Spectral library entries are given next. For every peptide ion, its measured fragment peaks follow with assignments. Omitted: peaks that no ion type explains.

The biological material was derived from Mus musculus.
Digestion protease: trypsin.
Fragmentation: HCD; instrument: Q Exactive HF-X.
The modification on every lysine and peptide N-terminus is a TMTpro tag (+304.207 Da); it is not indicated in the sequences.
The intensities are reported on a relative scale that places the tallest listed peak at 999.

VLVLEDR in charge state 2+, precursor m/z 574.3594
```text
(112.088,88) "immonium R-NH3"
(157.109,22) "y1-H2O"
(158.093,107) "y1-NH3"
(175.120,999) "y1"
(185.166,37) "int LV-CO"
(213.161,73) "int LV"
(243.136,36) "int LE"
(273.121,105) "y2-NH3"
(290.148,498) "y2"
(305.216,38) "intact tag"
(326.246,21) "int LVL"
(358.163,21) "int LED"
(376.289,56) "a1"
(402.165,37) "y3-NH3"
(404.286,170) "b1"
(419.191,30) "y3"
(515.250,42) "y4-NH3"
(517.371,231) "b2"
(532.276,40) "y4"
(588.446,25) "a3"
(616.441,254) "b3"
(631.344,55) "y5"
(729.526,111) "b4"
(744.430,120) "y6"
(858.570,65) "b5"
(973.603,23) "b6"
```
Confidence: 99%

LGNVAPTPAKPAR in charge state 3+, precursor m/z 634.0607
```text
(112.087,58) "immonium R-NH3"
(169.098,69) "int AP"
(171.113,108) "int VA"
(172.072,105) "int GN"
(175.119,265) "y1"
(199.108,47) "int PT"
(271.141,70) "int GNV"
(305.214,238) "intact tag"
(326.183,67) "y3-NH3"
(343.210,233) "y3"
(390.304,130) "a1"
(418.299,272) "b1"
(472.305,150) "y6²⁺"
(475.321,145) "b2"
(561.370,76) "a3"
(571.355,227) "y8²⁺"
(589.364,831) "b3"
(601.401,96) "int PAK"
(606.874,78) "y9²⁺"
(628.057,50) "parent-H2O³⁺"
(660.438,174) "a4"
(688.432,382) "b4"
(741.940,98) "y12²⁺"
(759.469,373) "b5"
(799.502,76) "int PTPAK"
(926.577,86) "y6-NH3"
(943.602,468) "y6"
(957.570,62) "b7"
(1044.651,82) "y7"
(1124.677,66) "y8-NH3"
(1141.703,999) "y8"
(1212.740,403) "y9"
(1311.811,75) "y10"
(1482.873,124) "y12"
```
Confidence: 99%